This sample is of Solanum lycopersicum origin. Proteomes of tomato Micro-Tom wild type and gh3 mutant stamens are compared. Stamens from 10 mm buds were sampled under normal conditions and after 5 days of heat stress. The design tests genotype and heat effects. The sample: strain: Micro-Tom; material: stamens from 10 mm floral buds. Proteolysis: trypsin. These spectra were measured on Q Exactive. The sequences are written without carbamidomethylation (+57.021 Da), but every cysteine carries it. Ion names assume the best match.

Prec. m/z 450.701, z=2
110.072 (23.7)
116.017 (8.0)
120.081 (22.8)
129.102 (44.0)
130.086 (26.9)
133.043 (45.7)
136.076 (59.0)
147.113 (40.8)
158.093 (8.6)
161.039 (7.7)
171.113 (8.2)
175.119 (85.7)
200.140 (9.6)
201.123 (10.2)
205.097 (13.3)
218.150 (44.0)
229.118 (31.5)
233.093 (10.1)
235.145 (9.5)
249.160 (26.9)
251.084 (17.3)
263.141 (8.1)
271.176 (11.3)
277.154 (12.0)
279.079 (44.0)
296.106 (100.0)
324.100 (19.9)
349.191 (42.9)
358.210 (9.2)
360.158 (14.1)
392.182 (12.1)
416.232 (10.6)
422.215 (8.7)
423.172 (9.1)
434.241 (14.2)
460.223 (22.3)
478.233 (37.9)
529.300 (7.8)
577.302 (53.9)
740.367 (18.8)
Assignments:
ion	m/z
y1-H2O	129.102
y1-NH3	130.086
a1	133.043
immonium Y	136.076
y1	147.113
y2-H2O	200.140
y2-NH3	201.123
y2	218.150
int. VE	229.118
int. YV-CO	235.145
int. YV	263.141
a2	296.106
b2	324.100
y3	349.191
int. VEM	360.158
int. YVE	392.182
b3	423.172
y4-H2O	460.223
y4	478.233
y5	577.302
y6	740.367
Possible sequences:
1. CYVEMAK (99%)
Bond coverage: 6 of 6
Source protein: UDP-arabinopyranose mutase (LOC101251942, A0A3Q7FB27)
Residues: 303-309
Taxon: Solanum lycopersicum
Precursor neutral mass: 899.387 Da
Residues whose order the peaks leave open: none